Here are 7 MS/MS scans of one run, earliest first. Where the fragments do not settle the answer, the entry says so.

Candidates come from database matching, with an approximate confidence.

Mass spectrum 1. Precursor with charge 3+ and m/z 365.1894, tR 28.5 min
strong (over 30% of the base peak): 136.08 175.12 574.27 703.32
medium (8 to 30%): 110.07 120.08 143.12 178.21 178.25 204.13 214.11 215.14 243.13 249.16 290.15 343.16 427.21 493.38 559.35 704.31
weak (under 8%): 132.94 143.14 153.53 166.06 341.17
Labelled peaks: 175.12: y1 | 290.15: y2 | 427.21: y3 | 214.11: y3++ | 574.27: y4 | 703.32: y5 | 343.16: y5-H2O++ | 249.16: a2 | 215.14: LE-CO internal | 243.13: LE internal | 110.07: imm H | 120.08: imm F | 136.08: imm Y
Possible sequences:
1) LYLEFHDR picked at isotope +1	99%

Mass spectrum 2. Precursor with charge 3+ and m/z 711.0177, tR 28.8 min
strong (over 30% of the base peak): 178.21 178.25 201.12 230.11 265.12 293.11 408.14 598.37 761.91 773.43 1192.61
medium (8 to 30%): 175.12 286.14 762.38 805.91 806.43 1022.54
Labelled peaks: 175.12: y1 | 598.37: y5 | 761.91: y13++ | 293.11: b2 | 408.14: b3 | 265.12: a2 | 201.12: IS internal | 286.14: SPT internal
Possible sequences:
1) YEDISPTSHNM[Oxidation]LQPLVNR picked at isotope +1	90%

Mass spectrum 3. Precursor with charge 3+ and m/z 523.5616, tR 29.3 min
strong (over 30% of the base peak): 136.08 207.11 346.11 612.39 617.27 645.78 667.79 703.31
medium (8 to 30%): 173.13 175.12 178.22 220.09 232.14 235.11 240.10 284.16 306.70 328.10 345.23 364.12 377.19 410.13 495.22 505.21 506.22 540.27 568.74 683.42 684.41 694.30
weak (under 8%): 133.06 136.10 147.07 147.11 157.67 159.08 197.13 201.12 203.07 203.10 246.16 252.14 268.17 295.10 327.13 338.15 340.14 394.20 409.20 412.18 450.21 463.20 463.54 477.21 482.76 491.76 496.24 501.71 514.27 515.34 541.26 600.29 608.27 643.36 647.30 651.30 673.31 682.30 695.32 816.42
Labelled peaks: 175.12: y1 | 246.16: y2 | 377.19: y3 | 540.27: y4 | 568.74: y10++ | 617.27: y11++ | 667.79: y12++ | 703.31: y13++ | 235.11: b2 | 651.30: y5-H2O | 608.27: y11-H2O++ | 694.30: y13-H2O++ | 207.11: a2 | 159.08: SA internal | 136.08: imm Y
Possible sequences:
1) YATPSSAAEEYMAR, carrying a sodium ion in place of a proton (+21.982 Da) at an undetermined site	90%

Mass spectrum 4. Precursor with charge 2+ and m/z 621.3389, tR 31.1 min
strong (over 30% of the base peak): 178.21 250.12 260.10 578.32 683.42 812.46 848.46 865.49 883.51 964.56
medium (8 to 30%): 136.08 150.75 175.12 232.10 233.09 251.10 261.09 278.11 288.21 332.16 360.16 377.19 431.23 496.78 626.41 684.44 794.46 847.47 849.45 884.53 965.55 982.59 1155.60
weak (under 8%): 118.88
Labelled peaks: 175.12: y1 | 288.21: y2 | 626.41: y5 | 683.42: y6 | 794.46: y7 | 865.49: y8 | 964.56: y9 | 278.11: b2 | 377.19: b3 | 847.47: y8-H2O | 848.46: y8-NH3 | 260.10: b2-H2O | 261.09: b2-NH3 | 360.16: b3-NH3 | 250.12: a2 | 136.08: imm Y
Possible sequences:
1) NYVAE[Dehydrated]GPQILR	85%
2) another sequence or form	15%

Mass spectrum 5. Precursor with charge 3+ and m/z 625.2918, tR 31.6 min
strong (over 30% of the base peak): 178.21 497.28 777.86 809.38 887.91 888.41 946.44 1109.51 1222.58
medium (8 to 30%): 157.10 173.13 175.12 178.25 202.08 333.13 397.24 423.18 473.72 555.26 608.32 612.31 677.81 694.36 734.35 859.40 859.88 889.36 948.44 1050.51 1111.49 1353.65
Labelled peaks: none
Possible sequences: unassigned

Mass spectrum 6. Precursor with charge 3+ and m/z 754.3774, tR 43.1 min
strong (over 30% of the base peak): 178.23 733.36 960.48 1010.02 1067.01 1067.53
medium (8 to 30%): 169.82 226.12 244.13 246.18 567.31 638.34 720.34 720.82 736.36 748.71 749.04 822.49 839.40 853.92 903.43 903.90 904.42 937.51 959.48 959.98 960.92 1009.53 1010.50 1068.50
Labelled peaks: 246.18: y2 | 638.34: y5 | 822.49: y7 | 937.51: y8 | 903.43: y16++ | 959.98: y17++ | 1067.01: y19++ | 244.13: b2 | 720.34: b13++ | 226.12: b2-H2O | 853.92: b16-H2O++ | 748.71: precursor-NH3+++ | 960.48: y17++ iso1
Possible sequences:
1) KDVLEANSMNSIDAITYQVK with a sodium ion in place of a proton (+21.982 Da) (unlocalised)	40%
2) another sequence or form	60%

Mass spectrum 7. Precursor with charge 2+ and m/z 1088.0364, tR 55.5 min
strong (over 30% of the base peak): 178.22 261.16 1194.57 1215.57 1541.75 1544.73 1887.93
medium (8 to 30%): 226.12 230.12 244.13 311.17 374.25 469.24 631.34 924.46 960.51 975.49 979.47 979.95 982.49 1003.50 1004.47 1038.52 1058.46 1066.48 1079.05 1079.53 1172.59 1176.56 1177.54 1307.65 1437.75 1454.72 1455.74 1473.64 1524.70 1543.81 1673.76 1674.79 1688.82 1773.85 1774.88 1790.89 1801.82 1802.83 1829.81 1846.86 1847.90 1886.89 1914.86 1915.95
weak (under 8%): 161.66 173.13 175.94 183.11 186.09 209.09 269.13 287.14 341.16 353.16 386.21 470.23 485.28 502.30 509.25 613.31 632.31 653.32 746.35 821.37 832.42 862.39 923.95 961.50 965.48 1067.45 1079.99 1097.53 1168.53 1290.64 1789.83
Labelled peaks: 261.16: y2 | 374.25: y3 | 502.30: y4 | 631.34: y5 | 960.51: y8 | 1194.57: y10 | 1307.65: y11 | 1454.72: y12 | 1541.75: y13 | 1688.82: y14 | 1846.86: y16 | 923.95: y16++ | 386.21: b4 | 1215.57: b11 | 1544.73: b14 | 1673.76: b15 | 1801.82: b16 | 244.13: y2-NH3 | 1176.56: y10-H2O | 1177.54: y10-NH3 | 1290.64: y11-NH3 | 1524.70: y13-NH3 | 979.47: y17-NH3++ | 183.11: b2-H2O | 311.17: b3-H2O | 469.24: b5-H2O | 173.13: a2 | 1079.53: precursor-NH3++ | 186.09: QG internal | 230.12: TQ internal | 287.14: TQG internal | 1802.83: b16 iso1
Possible sequences:
1) VTQGTFSFLPDLTDEQINK, carrying a sodium ion in place of a proton (+21.982 Da) at an undetermined site	90%

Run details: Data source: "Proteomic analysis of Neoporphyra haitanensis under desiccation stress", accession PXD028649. The sample material stems from Pyropia haitanensis. Freeze-dried thalli lysed in SDT buffer, acetone-precipitated, trypsin-digested, desalted; peptides fractionated and analysed by nano-LC (Easy-nLC 1200, PepMap C18) MS/MS on an Orbitrap Fusion Lumos; label-free quantification. Experimental condition: material: thalli; treatment: hydrated (control). For digestion, trypsin was used. Fragmentation by HCD; spectra measured on Orbitrap Fusion Lumos.